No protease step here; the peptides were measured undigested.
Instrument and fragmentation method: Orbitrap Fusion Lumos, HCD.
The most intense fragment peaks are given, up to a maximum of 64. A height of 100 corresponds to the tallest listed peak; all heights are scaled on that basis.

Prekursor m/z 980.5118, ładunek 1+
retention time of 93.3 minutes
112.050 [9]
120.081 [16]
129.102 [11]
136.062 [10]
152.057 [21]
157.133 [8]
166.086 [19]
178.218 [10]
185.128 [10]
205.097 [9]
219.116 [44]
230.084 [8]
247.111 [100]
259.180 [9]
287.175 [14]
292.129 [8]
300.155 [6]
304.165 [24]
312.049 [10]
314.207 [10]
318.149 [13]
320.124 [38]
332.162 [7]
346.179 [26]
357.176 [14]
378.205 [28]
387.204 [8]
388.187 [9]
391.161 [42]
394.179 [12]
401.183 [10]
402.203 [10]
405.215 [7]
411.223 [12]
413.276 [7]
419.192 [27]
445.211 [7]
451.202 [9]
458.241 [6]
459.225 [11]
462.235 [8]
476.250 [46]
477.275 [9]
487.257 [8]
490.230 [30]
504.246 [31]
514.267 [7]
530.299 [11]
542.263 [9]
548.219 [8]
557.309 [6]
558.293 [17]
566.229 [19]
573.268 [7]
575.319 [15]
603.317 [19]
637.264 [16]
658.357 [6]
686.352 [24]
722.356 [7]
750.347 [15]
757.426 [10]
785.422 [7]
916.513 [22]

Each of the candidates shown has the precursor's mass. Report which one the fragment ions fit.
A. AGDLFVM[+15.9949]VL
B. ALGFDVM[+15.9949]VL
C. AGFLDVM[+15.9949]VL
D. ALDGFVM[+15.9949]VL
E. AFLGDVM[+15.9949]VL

Candidate D. Matches (b and y ions) = 6 for A, 6 for B, 5 for C, 8 for D and 6 for E.

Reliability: high
Ion assignments: 378.205 -> y3; 477.275 -> y4; 185.128 -> b2; 300.155 -> b3; 357.176 -> b4; 504.246 -> b5; 603.317 -> b6; 750.347 -> b7; 314.207 -> y3-64; 413.276 -> y4-64; 686.352 -> b7-64; 785.422 -> b8-64; 157.133 -> a2; 476.250 -> a5; 575.319 -> a6; 722.356 -> a7; 916.513 -> precursor-64; 120.081 -> imm(F)